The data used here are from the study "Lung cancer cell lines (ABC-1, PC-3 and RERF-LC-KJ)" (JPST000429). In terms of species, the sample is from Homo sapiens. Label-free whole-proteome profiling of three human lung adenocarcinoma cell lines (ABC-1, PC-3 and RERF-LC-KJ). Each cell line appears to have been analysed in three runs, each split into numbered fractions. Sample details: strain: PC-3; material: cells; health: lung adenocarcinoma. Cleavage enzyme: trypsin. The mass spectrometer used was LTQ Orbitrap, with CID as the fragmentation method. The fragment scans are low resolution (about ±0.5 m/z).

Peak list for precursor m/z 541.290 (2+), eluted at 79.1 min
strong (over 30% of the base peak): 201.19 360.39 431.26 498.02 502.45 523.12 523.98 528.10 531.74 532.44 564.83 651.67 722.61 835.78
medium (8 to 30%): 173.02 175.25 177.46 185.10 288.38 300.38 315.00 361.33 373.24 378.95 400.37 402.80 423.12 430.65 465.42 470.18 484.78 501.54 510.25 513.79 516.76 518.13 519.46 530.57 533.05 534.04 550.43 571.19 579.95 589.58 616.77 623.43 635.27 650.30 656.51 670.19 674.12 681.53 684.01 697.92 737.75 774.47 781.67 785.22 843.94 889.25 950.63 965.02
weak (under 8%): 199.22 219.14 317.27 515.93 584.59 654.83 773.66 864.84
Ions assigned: 175.25 [y1], 288.38 [y2], 564.83 [y4], 651.67 [y5], 722.61 [y6], 835.78 [y7], 950.63 [y8], 360.39 [b3], 431.26 [b4], 681.53 [b6], 317.27 [y5-H2O^2+], 219.14 [a2], 532.44 [precursor-H2O^2+], 361.33 [b3 iso1]
Match: MDLASYLLR - 99%
Modified residues: none; Formula: C48H80N12O14S; Calculated monoisotopic mass: 1080.5638 Da; Explained intensity: 34%; Backbone bonds with an ion: 8 of 8; Order not fixed by the main ion series: none